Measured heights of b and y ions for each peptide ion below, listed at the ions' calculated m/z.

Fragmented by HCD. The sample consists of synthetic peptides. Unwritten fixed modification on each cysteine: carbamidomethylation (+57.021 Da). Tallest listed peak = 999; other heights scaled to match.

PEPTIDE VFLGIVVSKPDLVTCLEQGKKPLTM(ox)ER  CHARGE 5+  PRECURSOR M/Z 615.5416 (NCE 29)
175.119,80 = y1
247.144,999 = b2
360.228,106 = b3
381.694,52 = y6^2+
417.250,123 = b4
445.742,25 = y7^2+
530.334,53 = b5
535.941,53 = y13^3+
538.300,96 = y9^2+
569.624,168 = y14^3+
602.329,146 = y10^2+
666.851,167 = y11^2+
711.034,249 = y18^3+
723.393,182 = y12^2+
753.733,103 = y19^3+
762.381,191 = y6
782.743,262 = y20^3+
803.408,205 = y13^2+
815.766,466 = y21^3+
848.789,723 = y22^3+
853.932,420 = y14^2+
886.484,64 = y23^3+
890.476,57 = y7
903.466,89 = y15^2+
905.491,365 = y24^3+
960.008,55 = y16^2+
1017.522,52 = y17^2+
1066.048,364 = y18^2+
1173.611,44 = y20^2+

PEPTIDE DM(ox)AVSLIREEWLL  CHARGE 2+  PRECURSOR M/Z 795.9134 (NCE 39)
132.102,385 = y1
245.186,336 = y2
263.070,999 = b2
334.107,710 = b3
689.350,98 = y5
845.452,218 = y6
958.536,123 = y7
1071.620,125 = y8
1158.652,473 = y9
1160.562,146 = b10
1257.720,117 = y10
1328.757,120 = y11

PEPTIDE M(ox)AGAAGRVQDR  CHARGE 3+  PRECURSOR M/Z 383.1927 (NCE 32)
175.119,999 = y1
219.080,109 = b2
290.146,49 = y2
365.701,652 = y6^2+
401.220,518 = y7^2+
418.204,156 = y3
436.738,339 = y8^2+
465.249,938 = y9^2+
500.768,496 = y10^2+
517.273,261 = y4

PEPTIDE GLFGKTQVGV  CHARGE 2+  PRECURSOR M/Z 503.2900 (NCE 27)
118.086,134 = y1
171.113,300 = b2
175.108,486 = y2
274.176,85 = y3
318.181,70 = b3
366.706,38 = b7^2+
375.203,24 = b4
402.235,39 = y4
416.240,16 = b8^2+
418.237,543 = y8^2+
444.751,15 = b9^2+
474.779,26 = y9^2+
503.282,90 = y5
503.298,90 = b5
604.345,19 = b6
631.377,86 = y6
688.399,685 = y7
732.404,269 = b7
831.472,365 = b8
835.467,999 = y8
888.494,120 = b9

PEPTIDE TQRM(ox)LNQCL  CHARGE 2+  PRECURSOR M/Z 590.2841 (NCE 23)
132.102,34 = y1
230.114,178 = b2
292.133,900 = y2
380.692,36 = b6^2+
386.215,102 = b3
420.191,230 = y3
444.721,398 = b7^2+
524.737,999 = b8^2+
533.250,105 = b4
534.234,278 = y4
646.334,433 = b5
760.377,530 = b6
794.354,61 = y6
888.436,978 = b7
950.455,279 = y7
1048.466,40 = b8

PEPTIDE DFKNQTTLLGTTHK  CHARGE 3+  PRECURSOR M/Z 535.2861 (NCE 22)
147.113,51 = y1
263.103,59 = b2
272.148,38 = y5^2+
284.172,21 = y2
317.153,16 = b5^2+
328.690,212 = y6^2+
367.677,68 = b6^2+
385.232,152 = y7^2+
391.198,22 = b3
418.201,90 = b7^2+
435.756,73 = y8^2+
474.743,163 = b8^2+
486.267,107 = y4
486.280,107 = y9^2+
505.241,27 = b4
531.285,141 = b9^2+
543.289,999 = y5
550.309,10 = y10^2+
559.796,28 = b10^2+
607.330,88 = y11^2+
633.299,39 = b5
656.373,577 = y6
671.378,186 = y12^2+
729.373,54 = b13^2+
734.347,49 = b6
769.457,222 = y7
835.394,148 = b7
870.504,98 = y8
948.479,197 = b8
971.552,10 = y9
1061.563,13 = b9

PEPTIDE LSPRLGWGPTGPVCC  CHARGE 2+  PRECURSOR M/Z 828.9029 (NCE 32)
179.048,256 = y1
201.123,94 = b2
339.079,999 = y2
438.148,8 = y3
454.277,116 = b4
482.772,6 = b9^2+
535.200,175 = y4
561.806,28 = b11^2+
567.361,53 = b5
592.222,186 = y5
610.333,72 = b12^2+
624.383,67 = b6
659.867,33 = b13^2+
693.269,22 = y6
728.845,233 = y13^2+
739.882,7 = b14^2+
772.361,10 = y14^2+
790.322,128 = y7
810.462,218 = b7
847.344,131 = y8
867.484,183 = b8
964.536,26 = b9
1033.423,24 = y9
1065.584,150 = b10
1122.605,273 = b11
1203.529,10 = y11
1318.727,327 = b13
1359.630,8 = y12
1456.682,82 = y13
1478.757,29 = b14

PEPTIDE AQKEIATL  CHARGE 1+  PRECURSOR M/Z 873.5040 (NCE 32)
200.103,372 = b2
233.150,41 = y2
328.198,252 = b3
417.271,16 = y4
457.241,999 = b4
570.325,527 = b5
641.362,324 = b6
674.408,206 = y6
742.409,185 = b7
802.467,16 = y7

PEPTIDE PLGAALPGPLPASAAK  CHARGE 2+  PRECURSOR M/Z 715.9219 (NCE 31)
147.113,22 = y1
211.144,117 = b2
218.150,19 = y2
268.166,179 = b3
289.187,12 = y3
339.203,217 = b4
376.219,24 = y4
410.240,526 = b5
447.256,4 = y5
454.764,33 = y10^2+
511.306,4 = y11^2+
523.324,332 = b6
544.309,217 = y6
677.398,11 = b8
754.446,54 = y8
811.467,67 = y9
887.535,23 = b10
908.520,999 = y10
1021.604,94 = y11
1092.641,56 = y12
1163.678,7 = y13
1220.700,75 = y14
1284.731,5 = b15
1333.784,6 = y15

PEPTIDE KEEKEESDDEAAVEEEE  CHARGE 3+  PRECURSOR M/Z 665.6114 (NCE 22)
148.060,954 = y1
258.145,10 = b2
277.103,381 = y2
387.187,36 = b3
406.146,133 = y3
488.217,24 = b8^2+
515.282,15 = b4
535.188,188 = y4
545.730,19 = b9^2+
610.252,56 = b10^2+
634.257,71 = y5
644.325,16 = b5
645.770,199 = b11^2+
681.289,777 = b12^2+
705.294,26 = y6
730.823,999 = b13^2+
773.368,30 = b6
776.331,8 = y7
795.344,769 = b14^2+
859.866,896 = b15^2+
924.387,656 = b16^2+
975.427,14 = b8
1090.453,10 = b9
1219.496,12 = b10
1290.533,12 = b11
1361.570,22 = b12
1460.639,17 = b13

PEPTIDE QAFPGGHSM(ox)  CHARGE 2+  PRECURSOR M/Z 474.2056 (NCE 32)
166.053,289 = y1
200.103,260 = b2
253.085,144 = y2
301.124,561 = y6^2+
347.171,238 = b3
348.167,56 = b7^2+
374.658,27 = y7^2+
390.144,129 = y3
447.166,82 = y4
504.187,335 = y5
601.240,999 = y6
748.308,181 = y7

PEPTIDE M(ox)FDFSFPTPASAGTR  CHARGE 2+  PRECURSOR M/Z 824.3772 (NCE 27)
175.119,19 = y1
295.111,131 = b2
333.188,34 = y3
404.225,11 = y4
410.138,213 = b3
491.257,32 = y5
557.206,118 = b4
644.238,84 = b5
659.347,166 = y7
760.395,38 = y8
791.307,64 = b6
857.448,999 = y9
989.407,6 = b8
1004.516,263 = y10
1091.548,271 = y11
1238.616,118 = y12
1353.643,97 = y13
1500.712,19 = y14

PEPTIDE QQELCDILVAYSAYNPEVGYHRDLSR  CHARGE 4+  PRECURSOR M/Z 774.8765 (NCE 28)
175.119,162 = y1
375.235,101 = y3
386.167,27 = b3
499.251,57 = b4
551.791,55 = y9^2+
616.313,41 = y10^2+
664.839,265 = y11^2+
721.860,174 = y12^2+
803.392,576 = y13^2+
813.408,31 = y21^3+
838.911,408 = y14^2+
882.427,999 = y15^2+
887.393,437 = b7
904.446,29 = y23^3+
946.485,58 = y7
963.958,987 = y16^2+
999.477,893 = y17^2+
1000.477,817 = b8
1049.011,384 = y18^2+
1099.545,46 = b9
1105.553,77 = y19^2+
1170.582,70 = b10

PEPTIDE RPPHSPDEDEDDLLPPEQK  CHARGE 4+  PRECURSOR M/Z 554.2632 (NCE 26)
147.113,16 = y1
254.161,15 = b2
275.171,6 = y2
299.663,246 = y5^2+
356.205,18 = y6^2+
458.717,5 = b8^2+
488.273,7 = b4
501.267,77 = y4
516.231,31 = b9^2+
575.305,25 = b5
580.752,33 = b10^2+
598.320,697 = y5
638.265,55 = b11^2+
695.779,999 = b12^2+
711.404,41 = y6
752.321,411 = b13^2+
808.863,45 = b14^2+
1390.551,22 = b12